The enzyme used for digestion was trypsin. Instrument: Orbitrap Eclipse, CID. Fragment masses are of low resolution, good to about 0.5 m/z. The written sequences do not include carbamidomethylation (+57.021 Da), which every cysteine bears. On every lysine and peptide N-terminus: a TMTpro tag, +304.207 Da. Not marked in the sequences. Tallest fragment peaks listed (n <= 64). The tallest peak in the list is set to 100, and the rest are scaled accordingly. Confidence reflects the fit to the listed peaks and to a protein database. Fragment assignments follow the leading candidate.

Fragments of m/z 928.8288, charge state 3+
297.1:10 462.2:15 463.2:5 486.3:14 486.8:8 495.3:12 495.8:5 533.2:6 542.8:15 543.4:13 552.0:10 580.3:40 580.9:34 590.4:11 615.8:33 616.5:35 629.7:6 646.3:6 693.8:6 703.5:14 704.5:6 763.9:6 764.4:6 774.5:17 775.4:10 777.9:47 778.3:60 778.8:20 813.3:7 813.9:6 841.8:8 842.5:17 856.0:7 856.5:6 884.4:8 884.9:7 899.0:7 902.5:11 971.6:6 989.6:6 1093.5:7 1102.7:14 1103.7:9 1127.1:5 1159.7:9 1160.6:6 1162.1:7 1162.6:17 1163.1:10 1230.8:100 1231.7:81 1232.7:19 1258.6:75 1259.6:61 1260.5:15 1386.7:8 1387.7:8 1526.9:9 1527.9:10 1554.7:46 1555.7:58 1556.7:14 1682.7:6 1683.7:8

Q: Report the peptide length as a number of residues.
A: It contains 25 residues.

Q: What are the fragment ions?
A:
m/z 462.2: y4
m/z 463.2: y4 13C
m/z 495.3: b7++
m/z 533.2: y5
m/z 552.0: b8++
m/z 580.3: b9++
m/z 590.4: b3
m/z 615.8: b10++
m/z 629.7: y12++
m/z 646.3: y6
m/z 693.8: y13++
m/z 703.5: b4
m/z 704.5: b4 13C
m/z 764.4: b13++
m/z 774.5: b5
m/z 778.3: y15++
m/z 813.3: y16++
m/z 841.8: y17++
m/z 902.5: b6
m/z 971.6: b7-H2O
m/z 989.6: b7
m/z 1102.7: b8
m/z 1103.7: b8 13C
m/z 1127.1: b20++
m/z 1159.7: b9
m/z 1160.6: b9 13C
m/z 1162.6: b21++
m/z 1230.8: b10
m/z 1231.7: b10 13C
m/z 1258.6: y12
m/z 1259.6: y12 13C
m/z 1386.7: y13
m/z 1387.7: y13 13C
m/z 1526.9: b13
m/z 1527.9: b13 13C
m/z 1554.7: y15
m/z 1682.7: y17

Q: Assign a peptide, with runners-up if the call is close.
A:
* LTALAQSLGAPAQPEADAELASAER [99%]

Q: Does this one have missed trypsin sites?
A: No.

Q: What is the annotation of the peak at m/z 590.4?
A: mz=590.4; ion=b3; description=the first 3 residues (LTA), charge 1+

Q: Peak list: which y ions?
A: y4, y5, y6, y12, y13, y15, y16 and y17.

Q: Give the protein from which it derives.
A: Ferrichrome ABC transporter (KY5_7835, A0A291QN08), residues 139 to 163.